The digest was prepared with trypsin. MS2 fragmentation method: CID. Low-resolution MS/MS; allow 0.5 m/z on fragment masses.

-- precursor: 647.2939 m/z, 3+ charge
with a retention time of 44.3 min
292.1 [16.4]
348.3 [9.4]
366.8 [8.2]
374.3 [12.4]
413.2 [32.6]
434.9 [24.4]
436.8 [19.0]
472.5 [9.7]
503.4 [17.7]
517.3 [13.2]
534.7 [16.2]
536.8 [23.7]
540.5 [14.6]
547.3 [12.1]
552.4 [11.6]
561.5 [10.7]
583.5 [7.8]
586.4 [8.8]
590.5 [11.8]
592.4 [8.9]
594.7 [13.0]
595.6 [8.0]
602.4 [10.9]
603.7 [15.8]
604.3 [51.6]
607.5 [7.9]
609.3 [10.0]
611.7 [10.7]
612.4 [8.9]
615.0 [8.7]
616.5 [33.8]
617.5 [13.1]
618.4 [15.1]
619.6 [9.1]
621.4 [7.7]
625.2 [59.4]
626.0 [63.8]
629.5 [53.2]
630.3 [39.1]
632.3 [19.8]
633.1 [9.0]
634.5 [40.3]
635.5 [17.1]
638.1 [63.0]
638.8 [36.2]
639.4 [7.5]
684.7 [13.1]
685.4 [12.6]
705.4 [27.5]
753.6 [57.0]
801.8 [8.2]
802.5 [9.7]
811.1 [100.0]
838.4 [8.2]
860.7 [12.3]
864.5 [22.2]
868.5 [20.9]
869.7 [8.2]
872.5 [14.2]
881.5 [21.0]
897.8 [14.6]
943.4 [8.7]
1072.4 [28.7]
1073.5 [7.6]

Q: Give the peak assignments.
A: 374.3: y3 +ARK | 503.4: y4 +E | 634.5: y5 +M | 705.4: y6 +A | 868.5: y7 +Y | 434.9: y7^2 | 534.7: y9^2 +AE | 592.4: y10^2 +D | 753.6: y13^2 +HGQ | 811.1: y14^2 +D | 860.7: y15^2 +V | 872.5: b7 | 436.8: b7^2 | 943.4: b8 +A | 472.5: b8^2 | 1072.4: b9 +E | 536.8: b9^2 | 618.4: b10^2 +Y | 583.5: y10-18^2 | 609.3: b10-18^2 | 635.5: y5+i | 869.7: y7+i | 1073.5: b9+i

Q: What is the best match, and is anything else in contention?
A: (+57.02)-YVDHGQDAEYAMEARK
Probability correct: 85%
Other possibilities: n/a

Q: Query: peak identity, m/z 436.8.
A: What appears at m/z 436.8 is b7^2, namely the first 7 residues (YVDHGQD), charge 2+.

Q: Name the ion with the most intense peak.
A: At m/z 811.1: y14^2, corresponding to the last 14 residues (DHGQDAEYAMEARK), charge 2+.

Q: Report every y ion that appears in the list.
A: y3, y4, y5, y6, y7, y9, y10, y13, y14 and y15.

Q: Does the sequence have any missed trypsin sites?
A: The chain stayed uncut after R15, which makes 1.